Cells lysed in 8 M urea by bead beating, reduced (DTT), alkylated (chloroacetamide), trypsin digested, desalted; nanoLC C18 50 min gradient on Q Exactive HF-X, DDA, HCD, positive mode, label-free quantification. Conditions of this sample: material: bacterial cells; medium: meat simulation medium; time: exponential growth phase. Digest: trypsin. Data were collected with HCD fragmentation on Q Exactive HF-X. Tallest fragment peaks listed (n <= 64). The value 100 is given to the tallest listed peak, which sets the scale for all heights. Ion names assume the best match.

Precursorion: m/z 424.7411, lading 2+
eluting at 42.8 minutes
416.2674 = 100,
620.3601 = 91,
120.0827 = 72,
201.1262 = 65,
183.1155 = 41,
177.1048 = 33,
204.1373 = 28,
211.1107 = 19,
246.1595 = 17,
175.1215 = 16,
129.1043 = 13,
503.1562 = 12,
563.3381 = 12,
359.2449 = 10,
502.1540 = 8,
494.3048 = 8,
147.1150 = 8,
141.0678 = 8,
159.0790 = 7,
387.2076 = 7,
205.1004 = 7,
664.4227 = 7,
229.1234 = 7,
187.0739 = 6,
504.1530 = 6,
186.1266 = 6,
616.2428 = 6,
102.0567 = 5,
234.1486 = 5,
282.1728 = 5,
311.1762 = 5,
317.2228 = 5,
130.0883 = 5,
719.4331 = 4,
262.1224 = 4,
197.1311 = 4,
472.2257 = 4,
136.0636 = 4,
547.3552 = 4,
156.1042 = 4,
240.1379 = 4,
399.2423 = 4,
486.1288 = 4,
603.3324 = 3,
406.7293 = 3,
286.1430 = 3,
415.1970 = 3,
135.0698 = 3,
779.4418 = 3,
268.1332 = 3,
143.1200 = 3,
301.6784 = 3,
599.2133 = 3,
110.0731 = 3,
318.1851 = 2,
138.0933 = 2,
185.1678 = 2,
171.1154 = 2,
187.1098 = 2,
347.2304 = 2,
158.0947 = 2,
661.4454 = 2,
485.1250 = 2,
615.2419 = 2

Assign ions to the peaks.
175.1215 → y1
246.1595 → y2
359.2449 → y3
416.2674 → y4
563.3381 → y5
282.1728 → y5++
620.3601 → y6
719.4331 → y7
229.1234 → b2
286.1430 → b3
158.0947 → y1-NH3
399.2423 → y4-NH3
603.3324 → y6-NH3
211.1107 → b2-H2O
268.1332 → b3-H2O
472.2257 → b5-H2O
102.0567 → a1
201.1262 → a2
143.1200 → internal GL-CO
171.1154 → internal GL
177.1048 → internal GF-CO
205.1004 → internal GF
262.1224 → internal GFG
318.1851 → internal FGL
120.0827 → Imm-F

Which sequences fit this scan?
EVGFGLAR
Match probability: 99%
Not ruled out: -

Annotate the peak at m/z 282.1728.
m/z 282.1728 is labelled y5++, which refers to the last 5 residues (FGLAR), charge 2+.

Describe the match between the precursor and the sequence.
The error is +14.7 ppm relative to the theoretical m/z of 424.7349.

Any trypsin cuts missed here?
Zero.